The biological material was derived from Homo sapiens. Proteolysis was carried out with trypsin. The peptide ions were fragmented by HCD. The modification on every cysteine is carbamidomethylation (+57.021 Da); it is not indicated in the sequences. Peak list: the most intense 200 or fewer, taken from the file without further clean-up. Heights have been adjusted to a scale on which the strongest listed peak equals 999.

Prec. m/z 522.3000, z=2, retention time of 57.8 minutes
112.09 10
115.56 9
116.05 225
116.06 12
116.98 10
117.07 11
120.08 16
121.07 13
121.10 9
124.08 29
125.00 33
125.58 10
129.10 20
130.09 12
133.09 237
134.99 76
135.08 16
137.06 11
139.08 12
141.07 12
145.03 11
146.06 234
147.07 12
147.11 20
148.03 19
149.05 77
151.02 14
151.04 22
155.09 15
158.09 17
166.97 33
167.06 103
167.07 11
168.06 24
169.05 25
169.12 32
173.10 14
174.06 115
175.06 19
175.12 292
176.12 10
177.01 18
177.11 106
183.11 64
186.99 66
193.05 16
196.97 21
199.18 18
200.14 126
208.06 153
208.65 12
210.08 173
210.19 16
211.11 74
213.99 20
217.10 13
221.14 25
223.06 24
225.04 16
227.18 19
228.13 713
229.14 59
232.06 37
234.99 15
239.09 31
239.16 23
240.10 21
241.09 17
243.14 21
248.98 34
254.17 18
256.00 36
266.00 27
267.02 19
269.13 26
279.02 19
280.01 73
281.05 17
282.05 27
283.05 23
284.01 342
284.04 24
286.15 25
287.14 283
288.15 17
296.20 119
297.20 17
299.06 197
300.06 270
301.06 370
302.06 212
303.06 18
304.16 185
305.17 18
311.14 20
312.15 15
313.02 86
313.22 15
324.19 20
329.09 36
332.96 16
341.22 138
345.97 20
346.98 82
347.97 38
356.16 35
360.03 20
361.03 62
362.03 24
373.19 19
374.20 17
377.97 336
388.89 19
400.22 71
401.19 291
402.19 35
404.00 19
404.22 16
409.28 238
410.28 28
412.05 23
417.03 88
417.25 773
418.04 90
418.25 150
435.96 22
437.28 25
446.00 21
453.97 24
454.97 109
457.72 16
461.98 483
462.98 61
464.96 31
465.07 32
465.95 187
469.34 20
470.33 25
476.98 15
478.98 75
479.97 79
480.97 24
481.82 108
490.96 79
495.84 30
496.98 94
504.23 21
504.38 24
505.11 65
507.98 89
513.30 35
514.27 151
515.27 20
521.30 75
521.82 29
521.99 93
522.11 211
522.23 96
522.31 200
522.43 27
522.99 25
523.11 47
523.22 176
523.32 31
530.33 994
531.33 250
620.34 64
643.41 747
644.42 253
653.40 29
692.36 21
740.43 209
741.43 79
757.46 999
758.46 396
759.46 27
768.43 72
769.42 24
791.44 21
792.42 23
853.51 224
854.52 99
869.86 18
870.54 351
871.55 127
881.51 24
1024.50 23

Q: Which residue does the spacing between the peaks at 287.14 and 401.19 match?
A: Spacing 114.05 -> asparagine (N), residue mass 114.04.

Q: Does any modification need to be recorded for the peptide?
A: Yes, acetylation on the N-terminus.

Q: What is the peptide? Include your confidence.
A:
1. (+42.01)-MLNLLLER - 99%

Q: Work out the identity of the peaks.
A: 175.12 y1; 304.16 y2; 417.25 y3; 530.33 y4; 643.41 y5; 757.46 y6; 870.54 y7; 174.06 b1; 287.14 b2; 401.19 b3; 514.27 b4; 740.43 b6; 158.09 y1-NH3; 286.15 y2-H2O; 400.22 y3-NH3; 513.30 y4-NH3; 853.51 y7-NH3; 146.06 a1; 373.19 a3; 199.18 internal LL-CO; 200.14 internal LN-CO; 227.18 internal LL; 228.13 internal LN; 243.14 internal LE; 341.22 internal LNL; 112.09 immonium R-NH3; 147.07 a1 iso1; 175.06 b1 iso1; 176.12 y1 iso1; 229.14 internal LN iso1; 288.15 b2 iso1; 305.17 y2 iso1; 402.19 b3 iso1; 418.25 y3 iso1; 515.27 b4 iso1; 531.33 y4 iso1; 644.42 y5 iso1; 741.43 b6 iso1; 758.46 y6 iso1; 759.46 y6 iso2; 854.52 y7-NH3 iso1; 871.55 y7 iso1

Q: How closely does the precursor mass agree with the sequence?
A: +0.9 ppm, based on a calculated m/z of 522.2995.